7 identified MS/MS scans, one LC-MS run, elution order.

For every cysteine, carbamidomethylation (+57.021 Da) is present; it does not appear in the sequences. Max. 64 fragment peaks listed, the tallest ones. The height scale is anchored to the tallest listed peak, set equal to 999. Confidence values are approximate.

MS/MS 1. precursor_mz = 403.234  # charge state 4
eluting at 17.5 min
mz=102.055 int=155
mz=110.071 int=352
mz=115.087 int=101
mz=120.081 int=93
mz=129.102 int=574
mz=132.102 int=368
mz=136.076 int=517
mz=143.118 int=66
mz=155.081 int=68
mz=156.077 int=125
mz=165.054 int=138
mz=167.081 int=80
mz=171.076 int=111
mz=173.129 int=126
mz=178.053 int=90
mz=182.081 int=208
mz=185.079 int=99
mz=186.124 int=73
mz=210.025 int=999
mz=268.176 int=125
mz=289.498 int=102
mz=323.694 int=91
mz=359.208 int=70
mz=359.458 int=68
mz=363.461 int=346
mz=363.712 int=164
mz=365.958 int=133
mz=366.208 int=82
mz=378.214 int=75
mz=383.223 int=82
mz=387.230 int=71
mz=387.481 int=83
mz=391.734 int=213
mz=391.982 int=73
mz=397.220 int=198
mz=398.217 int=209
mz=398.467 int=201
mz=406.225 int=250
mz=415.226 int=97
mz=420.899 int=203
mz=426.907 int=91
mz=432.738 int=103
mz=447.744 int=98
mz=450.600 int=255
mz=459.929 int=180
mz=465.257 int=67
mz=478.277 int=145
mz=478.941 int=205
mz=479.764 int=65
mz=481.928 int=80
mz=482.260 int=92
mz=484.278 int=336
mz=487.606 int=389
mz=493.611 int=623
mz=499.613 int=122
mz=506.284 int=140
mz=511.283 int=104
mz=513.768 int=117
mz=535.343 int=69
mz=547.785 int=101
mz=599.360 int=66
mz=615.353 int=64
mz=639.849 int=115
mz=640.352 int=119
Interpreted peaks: 132.102 y1 +L, 535.343 b4, 268.176 b4 2+, 397.220 b6 2+ +EE, 432.738 b7 2+ +A, 459.929 b12 3+, 493.611 b13 3+ +T, 465.257 y9-NH3 2+, 323.694 b5-H2O 2+, 102.055 immonium E, 110.071 immonium H
Candidate: HRLKEEASKRAATL
Match probability: 0.90
Protein match: Structural maintenance of chromosomes protein 1A (SMC1A, Q14683)

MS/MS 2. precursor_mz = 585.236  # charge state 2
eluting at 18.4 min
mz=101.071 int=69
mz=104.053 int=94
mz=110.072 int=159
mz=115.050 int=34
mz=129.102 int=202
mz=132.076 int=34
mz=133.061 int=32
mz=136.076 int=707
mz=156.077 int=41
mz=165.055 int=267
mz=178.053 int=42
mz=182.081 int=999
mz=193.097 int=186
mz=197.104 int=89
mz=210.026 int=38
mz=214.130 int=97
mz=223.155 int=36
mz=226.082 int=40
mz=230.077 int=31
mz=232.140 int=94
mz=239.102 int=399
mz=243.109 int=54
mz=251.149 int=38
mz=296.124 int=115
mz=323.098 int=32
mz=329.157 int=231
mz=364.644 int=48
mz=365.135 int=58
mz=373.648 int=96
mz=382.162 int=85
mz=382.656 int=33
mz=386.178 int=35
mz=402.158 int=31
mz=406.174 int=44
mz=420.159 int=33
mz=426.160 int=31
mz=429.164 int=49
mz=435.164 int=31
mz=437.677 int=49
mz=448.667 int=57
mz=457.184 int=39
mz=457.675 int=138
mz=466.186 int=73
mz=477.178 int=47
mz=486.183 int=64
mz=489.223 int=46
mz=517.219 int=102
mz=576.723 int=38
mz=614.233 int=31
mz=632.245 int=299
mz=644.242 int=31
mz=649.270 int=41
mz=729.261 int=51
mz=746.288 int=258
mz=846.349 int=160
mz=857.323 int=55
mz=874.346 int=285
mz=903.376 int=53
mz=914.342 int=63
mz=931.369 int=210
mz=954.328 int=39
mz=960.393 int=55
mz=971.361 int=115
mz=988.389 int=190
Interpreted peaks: 182.081 y1 +Y, 239.102 y2 +G, 296.124 y3 +G, 214.130 b2 +GR, 329.157 b3 +D, 386.178 b4 +G, 517.219 b5 +M, 632.245 b6 +D, 746.288 b7 +N, 373.648 b7 2+, 874.346 b8 +Q, 437.677 b8 2+, 931.369 b9 +G, 466.186 b9 2+, 988.389 b10 +G, 406.174 y4-H2O, 197.104 b2-NH3, 614.233 b6-H2O, 729.261 b7-NH3, 364.644 b7-H2O 2+, 365.135 b7-NH3 2+, 857.323 b8-NH3, 429.164 b8-NH3 2+, 914.342 b9-NH3, 457.184 b9-H2O 2+, 457.675 b9-NH3 2+, 971.361 b10-NH3, 486.183 b10-NH3 2+, 489.223 a5, 846.349 a8, 903.376 a9, 960.393 a10, 576.723 precursor-NH3 2+, 115.050 internal GG, 230.077 internal DN, 243.109 internal NQ, 101.071 immonium Q, 104.053 immonium M, 136.076 immonium Y
Candidate: GRDGMDNQGGY
Match probability: 0.99
Protein match: Heterogeneous nuclear ribonucleoprotein H3 (HNRNPH3, P31942)

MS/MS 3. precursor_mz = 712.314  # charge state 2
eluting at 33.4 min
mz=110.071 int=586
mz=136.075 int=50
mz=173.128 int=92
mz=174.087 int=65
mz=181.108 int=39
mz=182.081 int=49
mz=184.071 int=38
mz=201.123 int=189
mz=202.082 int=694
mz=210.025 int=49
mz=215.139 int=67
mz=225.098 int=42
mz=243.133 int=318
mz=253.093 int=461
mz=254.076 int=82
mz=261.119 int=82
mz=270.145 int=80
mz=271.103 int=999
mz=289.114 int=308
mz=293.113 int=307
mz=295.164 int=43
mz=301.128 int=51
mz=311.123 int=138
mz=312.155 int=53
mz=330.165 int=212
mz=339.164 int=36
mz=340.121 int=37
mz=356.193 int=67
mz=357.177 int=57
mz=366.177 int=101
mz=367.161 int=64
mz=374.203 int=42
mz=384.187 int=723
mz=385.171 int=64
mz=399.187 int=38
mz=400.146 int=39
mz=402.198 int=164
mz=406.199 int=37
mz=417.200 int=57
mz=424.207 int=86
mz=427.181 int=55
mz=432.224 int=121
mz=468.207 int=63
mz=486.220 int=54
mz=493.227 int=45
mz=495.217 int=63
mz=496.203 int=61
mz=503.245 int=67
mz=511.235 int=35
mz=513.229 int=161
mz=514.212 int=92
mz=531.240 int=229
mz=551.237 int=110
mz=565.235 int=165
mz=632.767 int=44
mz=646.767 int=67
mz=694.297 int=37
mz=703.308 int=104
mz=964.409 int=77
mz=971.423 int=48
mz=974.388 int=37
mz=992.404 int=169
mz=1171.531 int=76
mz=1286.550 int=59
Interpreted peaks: 295.164 y2 +YL, 432.224 y3 +H, 971.423 y8, 486.220 y8 2+, 1171.531 y10 +SI, 1286.550 y11 +D, 253.093 b2 +HD, 340.121 b3 +S, 992.404 b9, 565.235 b10 2+ +H, 646.767 b11 2+ +Y, 974.388 b9-H2O, 225.098 a2, 964.409 a9, 703.308 precursor-H2O 2+, 312.155 internal ISE-H2O, 330.165 internal ISE, 417.200 internal SISE, 110.071 immonium H, 136.075 immonium Y
Candidate: HDSISEEGHHYL
Match probability: 0.99
Protein match: Calcium/calmodulin-dependent protein kinase type II subunit alpha (CAMK2A, Q9UQM7)

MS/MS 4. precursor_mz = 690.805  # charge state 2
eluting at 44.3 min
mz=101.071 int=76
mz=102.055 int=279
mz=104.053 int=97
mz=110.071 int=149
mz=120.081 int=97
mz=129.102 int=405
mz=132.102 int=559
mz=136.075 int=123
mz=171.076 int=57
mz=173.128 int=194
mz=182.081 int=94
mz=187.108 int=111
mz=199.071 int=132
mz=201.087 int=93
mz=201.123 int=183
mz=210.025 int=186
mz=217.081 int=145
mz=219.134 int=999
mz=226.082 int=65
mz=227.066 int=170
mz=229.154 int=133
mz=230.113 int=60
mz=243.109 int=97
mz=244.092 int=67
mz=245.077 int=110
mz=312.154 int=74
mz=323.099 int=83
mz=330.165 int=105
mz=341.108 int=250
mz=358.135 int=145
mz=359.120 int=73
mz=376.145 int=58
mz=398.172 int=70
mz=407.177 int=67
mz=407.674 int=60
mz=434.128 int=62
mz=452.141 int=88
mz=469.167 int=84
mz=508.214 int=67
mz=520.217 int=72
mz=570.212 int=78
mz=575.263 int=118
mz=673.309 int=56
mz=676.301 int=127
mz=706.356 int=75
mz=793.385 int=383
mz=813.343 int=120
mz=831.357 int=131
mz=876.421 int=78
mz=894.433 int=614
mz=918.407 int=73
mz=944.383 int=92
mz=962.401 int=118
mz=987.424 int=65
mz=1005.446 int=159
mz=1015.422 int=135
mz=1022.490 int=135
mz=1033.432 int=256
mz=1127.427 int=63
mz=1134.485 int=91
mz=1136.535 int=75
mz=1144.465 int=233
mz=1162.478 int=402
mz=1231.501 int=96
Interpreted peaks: 132.102 y1 +L, 219.134 y2 +S, 706.356 y6, 793.385 y7 +S, 894.433 y8 +T, 1022.490 y9 +Q, 1136.535 y10 +N, 245.077 b2 +ED, 359.120 b3 +N, 831.357 b7, 962.401 b8 +M, 1033.432 b9 +A, 1162.478 b10 +E, 201.123 y2-H2O, 330.165 y3-H2O, 876.421 y8-H2O, 227.066 b2-H2O, 341.108 b3-H2O, 469.167 b4-H2O, 570.212 b5-H2O, 813.343 b7-H2O, 407.177 b7-H2O 2+, 407.674 b7-NH3 2+, 944.383 b8-H2O, 1015.422 b9-H2O, 508.214 b9-H2O 2+, 1144.465 b10-H2O, 1231.501 b11-H2O, 102.055 a1, 217.081 a2, 1005.446 a9, 1134.485 a10, 201.087 internal AE, 230.113 internal QT, 243.109 internal NQ, 358.135 internal DNQ, 101.071 immonium Q, 104.053 immonium M
Candidate: EDNQTSRMAESL
Match probability: 0.99
Protein match: Guanine nucleotide-binding protein G(z) subunit alpha (GNAZ, P19086)

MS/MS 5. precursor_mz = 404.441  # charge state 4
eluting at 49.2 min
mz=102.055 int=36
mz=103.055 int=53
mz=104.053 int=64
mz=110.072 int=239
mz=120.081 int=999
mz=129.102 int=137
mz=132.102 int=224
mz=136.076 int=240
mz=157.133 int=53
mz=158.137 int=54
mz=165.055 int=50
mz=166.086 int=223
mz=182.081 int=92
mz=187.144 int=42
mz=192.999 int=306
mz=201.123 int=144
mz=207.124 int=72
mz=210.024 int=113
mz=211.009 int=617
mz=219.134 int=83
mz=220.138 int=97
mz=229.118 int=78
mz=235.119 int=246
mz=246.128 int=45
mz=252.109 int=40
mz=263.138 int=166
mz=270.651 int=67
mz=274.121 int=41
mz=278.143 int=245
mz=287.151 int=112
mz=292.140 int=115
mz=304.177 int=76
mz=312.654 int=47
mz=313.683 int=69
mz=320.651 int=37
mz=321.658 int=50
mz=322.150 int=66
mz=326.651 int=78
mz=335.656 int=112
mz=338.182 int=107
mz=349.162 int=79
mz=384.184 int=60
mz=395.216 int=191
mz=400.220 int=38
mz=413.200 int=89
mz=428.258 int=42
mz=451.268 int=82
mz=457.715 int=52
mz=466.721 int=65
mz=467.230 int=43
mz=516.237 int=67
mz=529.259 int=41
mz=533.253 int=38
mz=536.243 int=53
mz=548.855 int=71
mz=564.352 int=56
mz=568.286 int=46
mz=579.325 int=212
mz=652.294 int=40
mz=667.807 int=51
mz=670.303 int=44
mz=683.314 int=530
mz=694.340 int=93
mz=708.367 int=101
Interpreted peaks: 166.086 y1 +F, 263.138 y2 +P, 466.721 y8 2+, 304.177 b2 +FR, 568.286 b4 +YT, 683.314 b5 +D, 516.237 b8 2+ +PHN, 457.715 y8-H2O 2+, 287.151 b2-NH3, 667.807 b11-H2O 2+, 322.150 internal PHS, 349.162 internal PHN, 536.243 internal RYTD, 670.303 internal PHNPHS, 110.072 immonium H, 120.081 immonium F, 136.076 immonium Y
Candidate: FRYTDPHNPHSPF
Match probability: 0.99
Protein match: Leucine--tRNA ligase, mitochondrial (LARS2, Q15031)

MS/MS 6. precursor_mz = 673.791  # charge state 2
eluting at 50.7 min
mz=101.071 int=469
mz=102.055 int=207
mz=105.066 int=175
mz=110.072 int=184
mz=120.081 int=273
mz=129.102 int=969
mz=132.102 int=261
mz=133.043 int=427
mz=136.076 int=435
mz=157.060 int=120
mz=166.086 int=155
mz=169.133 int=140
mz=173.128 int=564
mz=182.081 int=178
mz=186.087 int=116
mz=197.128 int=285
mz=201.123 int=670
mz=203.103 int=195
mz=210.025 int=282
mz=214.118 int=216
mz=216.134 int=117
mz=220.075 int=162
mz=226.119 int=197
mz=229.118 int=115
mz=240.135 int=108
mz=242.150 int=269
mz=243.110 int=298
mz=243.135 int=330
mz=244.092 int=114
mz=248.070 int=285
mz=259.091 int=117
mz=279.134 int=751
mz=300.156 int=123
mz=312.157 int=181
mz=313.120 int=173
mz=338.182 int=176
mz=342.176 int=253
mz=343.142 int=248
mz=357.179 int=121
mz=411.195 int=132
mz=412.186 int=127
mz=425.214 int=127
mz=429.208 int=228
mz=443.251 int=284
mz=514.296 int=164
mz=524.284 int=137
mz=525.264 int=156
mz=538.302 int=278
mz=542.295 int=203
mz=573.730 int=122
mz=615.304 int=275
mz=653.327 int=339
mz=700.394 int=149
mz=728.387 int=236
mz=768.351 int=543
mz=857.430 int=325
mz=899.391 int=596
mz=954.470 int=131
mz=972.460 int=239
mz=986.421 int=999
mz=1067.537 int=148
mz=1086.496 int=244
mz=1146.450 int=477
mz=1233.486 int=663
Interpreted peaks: 182.081 y1 +Y, 338.182 y2 +R, 538.302 y4 +TV, 653.327 y5 +D, 768.351 y6 +D, 899.391 y7 +M, 986.421 y8 +S, 1146.450 y9 +C, 573.730 y9 2+, 1233.486 y10 +S, 201.123 b2 +IS, 343.142 b3-H2O, 173.128 a2, 133.043 immonium C(cam), 136.076 immonium Y
Candidate: ISCSMDDTVRY
Match probability: 0.99
Protein match: WD repeat-containing protein 1 (WDR1, O75083)

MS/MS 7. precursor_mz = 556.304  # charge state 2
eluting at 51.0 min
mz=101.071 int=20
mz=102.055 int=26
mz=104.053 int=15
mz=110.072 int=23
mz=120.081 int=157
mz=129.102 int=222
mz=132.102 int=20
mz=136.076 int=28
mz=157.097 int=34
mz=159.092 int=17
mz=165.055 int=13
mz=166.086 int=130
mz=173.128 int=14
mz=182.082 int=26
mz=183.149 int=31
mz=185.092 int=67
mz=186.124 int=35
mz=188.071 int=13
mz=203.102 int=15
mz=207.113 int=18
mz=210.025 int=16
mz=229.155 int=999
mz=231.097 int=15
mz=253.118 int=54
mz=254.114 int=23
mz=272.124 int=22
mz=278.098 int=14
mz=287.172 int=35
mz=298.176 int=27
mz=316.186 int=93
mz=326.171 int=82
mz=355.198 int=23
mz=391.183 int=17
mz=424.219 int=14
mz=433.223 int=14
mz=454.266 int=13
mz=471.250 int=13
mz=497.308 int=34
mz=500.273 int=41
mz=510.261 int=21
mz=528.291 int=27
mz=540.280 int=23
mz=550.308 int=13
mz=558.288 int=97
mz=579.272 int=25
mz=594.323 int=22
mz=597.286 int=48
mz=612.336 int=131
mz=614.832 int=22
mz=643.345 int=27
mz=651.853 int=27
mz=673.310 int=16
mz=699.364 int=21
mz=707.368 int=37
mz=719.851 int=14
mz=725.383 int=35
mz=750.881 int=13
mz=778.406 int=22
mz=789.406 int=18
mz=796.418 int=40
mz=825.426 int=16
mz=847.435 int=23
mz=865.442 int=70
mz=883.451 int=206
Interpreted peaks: 132.102 y1 +L, 229.155 y2 +P, 316.186 y3 +S, 500.273 y5 +PS, 287.172 b3 +TGK, 497.308 b5 +PL, 612.336 b6 +D, 355.198 b7 2+ +P, 796.418 b8 +S, 883.451 b9 +S, 298.176 y3-H2O, 597.286 y6-H2O, 594.323 b6-H2O, 778.406 b8-H2O, 865.442 b9-H2O, 433.223 b9-H2O 2+, 157.097 internal PS-CO, 185.092 internal PS, 186.124 internal GK, 254.114 internal PSS-H2O, 272.124 internal PSS, 326.171 internal PLD, 454.266 internal KPLD
Candidate: TGKPLDPSSPL
Match probability: 0.99
Protein match: SH3 and multiple ankyrin repeat domains protein 3 (SHANK3, Q9BYB0)

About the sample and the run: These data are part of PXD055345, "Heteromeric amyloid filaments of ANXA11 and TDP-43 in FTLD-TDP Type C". The origin of the sample is Homo sapiens. Sarkosyl-insoluble filaments, HFIP disassembly, urea, reduction/alkylation, chymotrypsin digestion, STAGE-tip fractionation (5-60% MeCN), nanoLC C18, Q Exactive Plus, DDA top15. The sample: material: prefrontal cortex, sarkosyl-insoluble filament extract; clinical group: FTLD-TDP type C; extract: sarkosyl-insoluble, chymotrypsin digest; fraction: 1. The proteins were cleaved with chymotrypsin. The peptide ions were fragmented by HCD; the mass spectrometer was Q Exactive Plus.